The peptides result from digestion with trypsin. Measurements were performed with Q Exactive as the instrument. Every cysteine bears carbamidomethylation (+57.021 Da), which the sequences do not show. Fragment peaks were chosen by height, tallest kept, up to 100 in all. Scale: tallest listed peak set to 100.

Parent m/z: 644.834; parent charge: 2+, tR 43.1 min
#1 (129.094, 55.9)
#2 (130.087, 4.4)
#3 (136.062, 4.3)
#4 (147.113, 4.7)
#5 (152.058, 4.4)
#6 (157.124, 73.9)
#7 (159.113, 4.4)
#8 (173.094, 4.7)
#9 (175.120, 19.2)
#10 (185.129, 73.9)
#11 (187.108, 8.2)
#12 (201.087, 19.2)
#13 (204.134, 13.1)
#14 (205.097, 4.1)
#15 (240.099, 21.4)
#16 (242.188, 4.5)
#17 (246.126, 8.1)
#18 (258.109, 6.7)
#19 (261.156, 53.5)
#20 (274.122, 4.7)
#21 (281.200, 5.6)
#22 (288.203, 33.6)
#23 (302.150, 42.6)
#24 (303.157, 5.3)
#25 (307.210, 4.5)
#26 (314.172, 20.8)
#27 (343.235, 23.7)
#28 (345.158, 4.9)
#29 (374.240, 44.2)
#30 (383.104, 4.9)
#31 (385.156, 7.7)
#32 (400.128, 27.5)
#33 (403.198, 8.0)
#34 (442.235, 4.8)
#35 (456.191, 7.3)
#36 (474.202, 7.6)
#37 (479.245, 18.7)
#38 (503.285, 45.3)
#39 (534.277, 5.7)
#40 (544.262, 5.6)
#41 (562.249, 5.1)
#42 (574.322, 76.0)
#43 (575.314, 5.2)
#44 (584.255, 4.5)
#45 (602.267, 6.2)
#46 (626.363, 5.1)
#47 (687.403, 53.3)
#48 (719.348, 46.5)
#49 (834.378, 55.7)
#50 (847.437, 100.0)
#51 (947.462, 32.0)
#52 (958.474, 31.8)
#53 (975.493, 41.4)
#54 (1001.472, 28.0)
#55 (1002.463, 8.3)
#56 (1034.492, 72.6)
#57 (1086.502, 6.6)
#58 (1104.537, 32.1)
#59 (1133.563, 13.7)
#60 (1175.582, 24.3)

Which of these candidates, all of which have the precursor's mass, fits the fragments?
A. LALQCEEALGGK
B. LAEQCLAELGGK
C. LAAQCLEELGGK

B

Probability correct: 99%
Fragment ions: 147.113 -> y1, 204.134 -> y2, 261.156 -> y3, 374.240 -> y4, 503.285 -> y5, 574.322 -> y6, 687.403 -> y7, 847.437 -> y8, 975.493 -> y9, 1104.537 -> y10, 1175.582 -> y11, 185.129 -> b2, 314.172 -> b3, 442.235 -> b4, 602.267 -> b5, 130.087 -> y1-NH3, 187.108 -> y2-NH3, 958.474 -> y9-NH3, 479.245 -> y9-H2O(2+), 544.262 -> y10-NH3(2+), 584.255 -> b5-H2O, 173.094 -> int(AE-CO), 201.087 -> int(AE), 240.099 -> int(EQ-H2O), 246.126 -> int(CL-CO), 258.109 -> int(EQ), 274.122 -> int(CL), 345.158 -> int(CLA), 474.202 -> int(CLAE)